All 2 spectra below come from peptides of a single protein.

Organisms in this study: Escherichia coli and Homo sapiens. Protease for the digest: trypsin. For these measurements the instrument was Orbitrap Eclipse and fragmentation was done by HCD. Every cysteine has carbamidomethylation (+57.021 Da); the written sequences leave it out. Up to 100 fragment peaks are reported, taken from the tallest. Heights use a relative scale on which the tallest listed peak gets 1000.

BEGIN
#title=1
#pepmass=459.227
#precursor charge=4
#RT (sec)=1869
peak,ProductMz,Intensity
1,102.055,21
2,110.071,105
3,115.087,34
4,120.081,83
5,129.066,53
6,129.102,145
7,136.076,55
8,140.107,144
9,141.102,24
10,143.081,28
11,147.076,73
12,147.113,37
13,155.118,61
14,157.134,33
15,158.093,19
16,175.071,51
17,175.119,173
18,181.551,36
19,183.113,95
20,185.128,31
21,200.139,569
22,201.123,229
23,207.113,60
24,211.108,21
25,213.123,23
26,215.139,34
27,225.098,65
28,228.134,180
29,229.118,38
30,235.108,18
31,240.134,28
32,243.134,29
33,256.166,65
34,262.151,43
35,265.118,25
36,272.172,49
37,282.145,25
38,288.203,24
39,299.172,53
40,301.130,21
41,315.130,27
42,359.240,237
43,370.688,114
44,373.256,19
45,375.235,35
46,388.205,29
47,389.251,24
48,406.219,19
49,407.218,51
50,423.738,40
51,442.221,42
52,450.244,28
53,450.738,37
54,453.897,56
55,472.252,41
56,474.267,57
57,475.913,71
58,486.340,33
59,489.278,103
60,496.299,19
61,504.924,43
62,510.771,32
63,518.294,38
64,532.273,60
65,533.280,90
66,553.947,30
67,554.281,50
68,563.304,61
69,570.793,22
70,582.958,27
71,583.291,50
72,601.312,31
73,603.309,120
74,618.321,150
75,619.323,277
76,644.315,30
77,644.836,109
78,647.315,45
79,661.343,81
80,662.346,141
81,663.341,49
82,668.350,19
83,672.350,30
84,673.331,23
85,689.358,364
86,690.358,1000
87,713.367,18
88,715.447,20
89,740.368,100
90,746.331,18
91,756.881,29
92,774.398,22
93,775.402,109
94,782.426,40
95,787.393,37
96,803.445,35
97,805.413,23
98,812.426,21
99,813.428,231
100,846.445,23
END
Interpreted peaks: [(359.24, "y2"), (175.12, "y1"), (603.31, "y4"), (370.69, "y5 2+"), (644.84, "y10 2+"), (110.07, "imm H"), (740.37, "y5"), (120.08, "imm F"), (147.08, "a2"), (475.91, "y11 3+"), (563.30, "y9 2+"), (474.27, "y3"), (136.08, "imm Y"), (175.07, "b2"), (583.29, "y14 3+ isotope"), (554.28, "y13 3+ isotope"), (504.92, "y12 3+"), (553.95, "y13 3+"), (756.88, "y12 2+"), (582.96, "y14 3+"), (102.06, "imm E"), (158.09, "y1-NH3"), (713.37, "y11 2+")]
Candidate: SSFSHYSGLKHEDK[Propionyl]R
Assignment confidence: strong
Close rivals: -

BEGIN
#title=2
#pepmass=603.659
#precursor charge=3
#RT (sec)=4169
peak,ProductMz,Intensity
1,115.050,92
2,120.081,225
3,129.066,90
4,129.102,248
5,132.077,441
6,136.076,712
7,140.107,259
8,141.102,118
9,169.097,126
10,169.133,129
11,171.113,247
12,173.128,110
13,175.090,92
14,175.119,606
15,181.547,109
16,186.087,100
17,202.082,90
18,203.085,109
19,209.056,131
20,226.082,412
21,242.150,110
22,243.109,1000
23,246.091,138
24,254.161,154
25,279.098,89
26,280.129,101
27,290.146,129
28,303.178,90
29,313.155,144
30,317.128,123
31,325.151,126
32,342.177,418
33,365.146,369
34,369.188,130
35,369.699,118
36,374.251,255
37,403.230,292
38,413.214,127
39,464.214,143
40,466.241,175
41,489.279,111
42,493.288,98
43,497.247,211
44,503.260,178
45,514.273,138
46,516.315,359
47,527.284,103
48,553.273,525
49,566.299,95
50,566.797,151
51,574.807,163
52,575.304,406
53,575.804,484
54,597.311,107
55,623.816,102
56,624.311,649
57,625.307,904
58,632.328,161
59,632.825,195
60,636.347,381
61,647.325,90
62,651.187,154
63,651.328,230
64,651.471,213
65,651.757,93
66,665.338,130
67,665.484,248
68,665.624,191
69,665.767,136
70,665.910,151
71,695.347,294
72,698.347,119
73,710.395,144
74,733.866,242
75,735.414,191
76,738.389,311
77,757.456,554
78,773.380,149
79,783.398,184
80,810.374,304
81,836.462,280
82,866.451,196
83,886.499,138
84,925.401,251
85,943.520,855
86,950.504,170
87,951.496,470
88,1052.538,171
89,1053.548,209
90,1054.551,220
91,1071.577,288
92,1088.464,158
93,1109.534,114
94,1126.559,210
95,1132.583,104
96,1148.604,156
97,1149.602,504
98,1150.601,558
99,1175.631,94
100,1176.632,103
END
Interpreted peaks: [(625.31, "b5"), (943.52, "y8"), (175.12, "y1"), (757.46, "y6"), (516.32, "y4"), (738.39, "b6"), (403.23, "y3"), (1071.58, "y9"), (1054.55, "y9-NH3"), (497.25, "b4"), (866.45, "b7"), (254.16, "b2"), (710.40, "a6"), (313.16, "b5 2+"), (886.50, "y7"), (369.19, "b3"), (290.15, "y2"), (369.70, "b6 2+"), (1109.53, "b10"), (597.31, "a5"), (527.28, "y9-H2O 2+"), (647.33, "b11 2+")]
Candidate: RPDQQLQGEGK[Propionyl]IIDR
Assignment confidence: strong
Close rivals: -

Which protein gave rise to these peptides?
SERPINE1 mRNA-binding protein 1 (SERBP1, Q8NC51, Homo sapiens).

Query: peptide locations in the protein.
RPDQQLQGEGKIIDR (112-126), SSFSHYSGLKHEDKR (202-216).

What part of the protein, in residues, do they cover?
Of 408 residues, they cover 30 (7%).